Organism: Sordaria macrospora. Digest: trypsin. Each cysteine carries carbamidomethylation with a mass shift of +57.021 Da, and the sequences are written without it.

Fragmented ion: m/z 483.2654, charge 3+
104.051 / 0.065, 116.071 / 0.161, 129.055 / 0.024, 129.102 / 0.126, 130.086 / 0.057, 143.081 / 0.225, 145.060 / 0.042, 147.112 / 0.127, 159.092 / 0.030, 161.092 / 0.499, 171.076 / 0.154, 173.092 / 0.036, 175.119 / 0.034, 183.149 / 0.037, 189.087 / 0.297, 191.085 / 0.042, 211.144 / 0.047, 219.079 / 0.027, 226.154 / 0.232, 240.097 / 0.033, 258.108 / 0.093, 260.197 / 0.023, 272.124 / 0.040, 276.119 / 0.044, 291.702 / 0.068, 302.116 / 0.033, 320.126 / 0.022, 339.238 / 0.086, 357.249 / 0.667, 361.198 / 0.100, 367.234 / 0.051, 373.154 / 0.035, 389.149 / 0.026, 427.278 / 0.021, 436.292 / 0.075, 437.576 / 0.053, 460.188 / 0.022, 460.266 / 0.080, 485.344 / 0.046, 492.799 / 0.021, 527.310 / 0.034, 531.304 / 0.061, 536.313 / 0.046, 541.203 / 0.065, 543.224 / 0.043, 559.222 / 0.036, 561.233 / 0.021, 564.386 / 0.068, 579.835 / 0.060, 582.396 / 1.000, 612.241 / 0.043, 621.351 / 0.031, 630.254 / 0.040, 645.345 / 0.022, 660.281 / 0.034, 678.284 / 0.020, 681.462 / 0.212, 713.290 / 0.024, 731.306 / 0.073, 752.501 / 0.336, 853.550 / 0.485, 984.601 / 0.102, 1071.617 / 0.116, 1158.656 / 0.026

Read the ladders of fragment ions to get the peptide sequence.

A neutral mass of 1446.774 Da follows from the precursor at m/z 483.2654 with charge 3+.

y series (read from the C-terminus; start 19.018, water plus a proton):
y1 147.112: +128.094 = K
y2 260.197: +113.085 = L/I
y3 357.249: +97.052 = P
y4 485.344: +128.095 = K
y5 582.396: +97.052 = P
y6 681.462: +99.066 = V
y7 752.501: +71.039 = A
y8 853.550: +101.049 = T
y10 1071.617: +218.067 = a gap (could be A + M(+15.99), or M + S, in either order)
y11 1158.656: +87.039 = S
Step from the last y ion to MH+: 289.13 = a stretch that the mass alone does not identify

The steps fix {289.13}S{218.067}TAVPKPLK, where a mass stands for residues that they leave open. Each L may be isoleucine.

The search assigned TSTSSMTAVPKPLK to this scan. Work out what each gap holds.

TST accounts for the 289.13 gap (calc. 289.127).
SM accounts for the 218.067 gap (calc. 218.073).
Whole peptide: calculated 1446.775 Da, measured 1446.774.

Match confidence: 99%
Assigned peaks: y1 +K (147.112); y2 +L (260.197); y3 +P (357.249); y4 +K (485.344); y5 +P (582.396); y5^2 (291.702); y6 +V (681.462); y7 +A (752.501); y8 +T (853.550); y8^2 (427.278); y9^2 +M (492.799); y10 +S (1071.617); y10^2 (536.313); y11 +S (1158.656); y11^2 (579.835); b2 +TS (189.087); y1-H2O (129.102); y1-NH3 (130.086); y3-H2O (339.238); y10-H2O^2 (527.310); y12-H2O^2 (621.351); b2-H2O (171.076); b3-H2O (272.124); a2 (161.092); TA internal (173.092); PL-CO internal (183.149); SM-CO internal (191.085); PL internal (211.144); SM internal (219.079); PK internal (226.154); STS-H2O internal (258.108); STS internal (276.119); SMT-H2O internal (302.116); SMT internal (320.126); PKPL internal (436.292); imm M (104.051)